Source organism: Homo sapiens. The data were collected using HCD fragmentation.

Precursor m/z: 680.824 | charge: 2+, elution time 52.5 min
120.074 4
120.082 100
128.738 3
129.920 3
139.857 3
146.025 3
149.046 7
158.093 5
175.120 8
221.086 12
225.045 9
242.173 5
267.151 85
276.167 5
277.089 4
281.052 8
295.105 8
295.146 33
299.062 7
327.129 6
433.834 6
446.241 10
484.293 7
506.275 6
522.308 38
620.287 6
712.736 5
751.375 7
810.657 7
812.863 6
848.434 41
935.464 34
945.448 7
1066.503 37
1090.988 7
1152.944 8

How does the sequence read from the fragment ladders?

Precursor record: m/z 680.824 | charge 2+ | neutral mass 1359.633 Da.

From a start of water plus a proton (19.018), the y ions read from the C-terminal end:
y1 175.120: +156.102 = R
y2 276.167: +101.047 = T
y4 522.308: +246.141 = a gap that could be F + V
y6 751.375: +229.067 = a gap that could be D + N
y7 848.434: +97.059 = P
y8 935.464: +87.030 = S
y9 1066.503: +131.039 = M
Remainder from the last y ion to MH+: 294.14 = tentatively F + F

Partial sequence: <gap 294.14>MSP<gap 229.067><gap 246.141>TR.

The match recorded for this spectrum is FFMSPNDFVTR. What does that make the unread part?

294.14: FF, 294.137 by calculation
229.067: ND, 229.070 by calculation
246.141: FV, 246.137 by calculation
Peptide mass: 1359.628 Da (calculated).

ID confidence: 0.99
Explained peaks: y1 +R = 175.12, y2 +T = 276.17, y4 +FV = 522.31, y6 +ND = 751.38, y7 +P = 848.43, y8 +S = 935.46, y9 +M = 1066.50, b2 +FF = 295.15, y1-NH3 = 158.09, a2 = 267.15, internal PND = 327.13, immonium F = 120.08